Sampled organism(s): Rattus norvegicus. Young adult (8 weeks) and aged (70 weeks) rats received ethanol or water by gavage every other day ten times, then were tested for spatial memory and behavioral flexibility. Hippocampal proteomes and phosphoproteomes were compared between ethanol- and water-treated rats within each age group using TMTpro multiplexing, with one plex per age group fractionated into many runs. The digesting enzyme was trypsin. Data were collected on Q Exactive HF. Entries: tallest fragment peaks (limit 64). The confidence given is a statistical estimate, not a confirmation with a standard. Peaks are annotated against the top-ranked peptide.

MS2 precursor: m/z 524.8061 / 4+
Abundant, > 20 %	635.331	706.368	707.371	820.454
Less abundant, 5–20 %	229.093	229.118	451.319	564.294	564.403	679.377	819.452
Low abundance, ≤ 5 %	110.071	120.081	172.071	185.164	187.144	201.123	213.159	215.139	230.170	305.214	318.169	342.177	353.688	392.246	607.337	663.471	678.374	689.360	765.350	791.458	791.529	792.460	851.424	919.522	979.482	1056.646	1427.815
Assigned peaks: 451.32 y1 +K(tmtpro), 564.40 y2 +L, 663.47 y3 +V, 791.53 y4 +Q, 1056.65 y6 +HQ, 1427.82 y9 +EEL, 172.07 b2 +NG, 229.09 b3 +G, 342.18 b4 +L, 110.07 imm(H), 305.21 tag ion
First choice: NGGLITLEELHQQVLK(tmtpro) 90%
Mods: a TMTpro tag on K16; Chemical formula: C87[13C]7H159N23[15N]2O28; Precursor mass error: -0.4 ppm; Backbone bonds with an ion: 9 of 15; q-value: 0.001; Source protein: Vacuolar-sorting protein SNF8 (Snf8, Q5RK19); Residues: 115-130; Species: Rattus norvegicus; Precursor neutral mass: 2095.195 Da